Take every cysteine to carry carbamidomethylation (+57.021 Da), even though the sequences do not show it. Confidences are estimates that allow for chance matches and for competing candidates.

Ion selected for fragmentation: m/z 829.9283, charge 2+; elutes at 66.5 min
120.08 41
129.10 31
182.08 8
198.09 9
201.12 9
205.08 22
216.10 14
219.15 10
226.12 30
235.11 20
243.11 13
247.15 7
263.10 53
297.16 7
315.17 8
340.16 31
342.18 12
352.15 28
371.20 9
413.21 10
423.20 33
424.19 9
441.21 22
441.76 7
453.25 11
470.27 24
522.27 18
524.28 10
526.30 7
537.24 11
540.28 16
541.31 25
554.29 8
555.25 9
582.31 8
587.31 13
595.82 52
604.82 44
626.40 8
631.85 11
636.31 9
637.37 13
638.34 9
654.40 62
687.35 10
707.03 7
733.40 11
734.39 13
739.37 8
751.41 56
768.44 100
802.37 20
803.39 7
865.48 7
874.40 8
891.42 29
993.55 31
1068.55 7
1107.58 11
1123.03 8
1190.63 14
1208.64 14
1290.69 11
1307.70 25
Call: KNQVALNPQNTVFDA
Confidence: 0.99
Other contenders: none in contention
Formula: C72H115N21O24
Calculated monoisotopic mass: 1657.8424 Da
Error: -0.2 ppm
Matched intensity: 78%
Cleavages seen: 11 of 14
Protein: Heat shock 70 kDa protein 1A (HSPA1A, P0DMV8)
Protein positions: 56-70
Neutral mass: 1657.842 Da
Order taken from the database: K1-Q3, D14-A15
Peaks accounted for: 120.08 is F immonium; 198.09 is int. NT-H2O; 201.12 is int. TV; 205.08 is y2; 216.10 is int. NT; 219.15 is int. VF-CO; 226.12 is b2-NH3; 235.11 is int. FD-CO; 243.11 is int. NQ; 247.15 is int. VF; 263.10 is int. FD; 297.16 is int. NTV-H2O; 315.17 is int. NTV; 340.16 is int. NPQ; 342.18 is int. NQV; 352.15 is y3; 371.20 is b3; 413.21 is int. NQVA; 441.21 is int. PQNT; 453.25 is b4-NH3; 470.27 is b4; 524.28 is b5-NH3; 540.28 is int. PQNTV; 541.31 is b5; 554.29 is b10^2+; 595.82 is b11-H2O^2+; 604.82 is b11^2+; 626.40 is a6; 637.37 is b6-NH3; 654.40 is b6; 687.35 is int. PQNTVF; 751.41 is b7-NH3; 768.44 is b7; 865.48 is b8; 874.40 is y8-NH3; 891.42 is y8; 993.55 is b9; 1107.58 is b10; 1190.63 is b11-H2O; 1208.64 is b11; 1290.69 is b12-NH3; 1307.70 is b12

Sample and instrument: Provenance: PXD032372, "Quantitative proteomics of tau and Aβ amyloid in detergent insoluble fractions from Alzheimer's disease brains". Taxon: Homo sapiens. The sample: material: frontal cortex; clinical group: Alzheimer's disease. The peptides result from digestion with Lys-N. Instrument = Orbitrap Eclipse; fragmentation = HCD.